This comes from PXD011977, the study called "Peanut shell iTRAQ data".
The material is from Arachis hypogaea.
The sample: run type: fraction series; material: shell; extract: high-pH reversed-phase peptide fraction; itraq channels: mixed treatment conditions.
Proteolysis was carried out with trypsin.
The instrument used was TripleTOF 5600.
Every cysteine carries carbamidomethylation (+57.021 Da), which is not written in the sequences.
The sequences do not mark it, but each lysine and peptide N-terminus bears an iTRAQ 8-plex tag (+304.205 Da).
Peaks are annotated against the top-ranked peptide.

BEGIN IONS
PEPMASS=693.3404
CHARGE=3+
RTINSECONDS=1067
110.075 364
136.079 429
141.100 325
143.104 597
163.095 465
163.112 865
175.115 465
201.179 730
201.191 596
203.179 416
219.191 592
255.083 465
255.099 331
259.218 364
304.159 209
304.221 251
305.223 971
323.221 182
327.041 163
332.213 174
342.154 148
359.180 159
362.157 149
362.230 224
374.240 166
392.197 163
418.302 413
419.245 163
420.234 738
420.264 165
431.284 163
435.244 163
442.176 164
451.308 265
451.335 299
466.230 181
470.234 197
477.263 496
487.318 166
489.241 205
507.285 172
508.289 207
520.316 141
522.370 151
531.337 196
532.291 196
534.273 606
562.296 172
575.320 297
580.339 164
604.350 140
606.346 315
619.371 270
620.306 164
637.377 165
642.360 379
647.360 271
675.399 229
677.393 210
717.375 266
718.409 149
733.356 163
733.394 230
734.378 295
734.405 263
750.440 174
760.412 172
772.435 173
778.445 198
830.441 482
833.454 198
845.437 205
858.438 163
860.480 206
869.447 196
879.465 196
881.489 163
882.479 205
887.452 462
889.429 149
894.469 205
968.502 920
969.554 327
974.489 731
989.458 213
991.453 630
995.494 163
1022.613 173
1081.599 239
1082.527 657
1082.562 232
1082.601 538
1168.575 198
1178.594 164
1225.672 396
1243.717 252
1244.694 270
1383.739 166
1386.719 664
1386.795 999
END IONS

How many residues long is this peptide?
Length: 18 residues.

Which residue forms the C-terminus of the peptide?
R (arginine).

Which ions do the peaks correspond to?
[(175.12, "y1 +R"), (304.16, "y2 +E"), (575.32, "y5 +ALS"), (733.39, "y7 +GT"), (830.44, "y8 +P"), (887.45, "y9 +G"), (974.49, "y10 +S"), (420.23, "b1 +D"), (477.26, "b2 +G"), (534.27, "b3 +G"), (647.36, "b4 +L"), (991.45, "b7 +NDD"), (869.45, "y9-H2O"), (858.44, "b6-H2O"), (619.37, "a4")]

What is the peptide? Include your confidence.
{"DGGLNDDISGPGTALSER": 0.99}

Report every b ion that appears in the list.
b1, b2, b3, b4 and b7.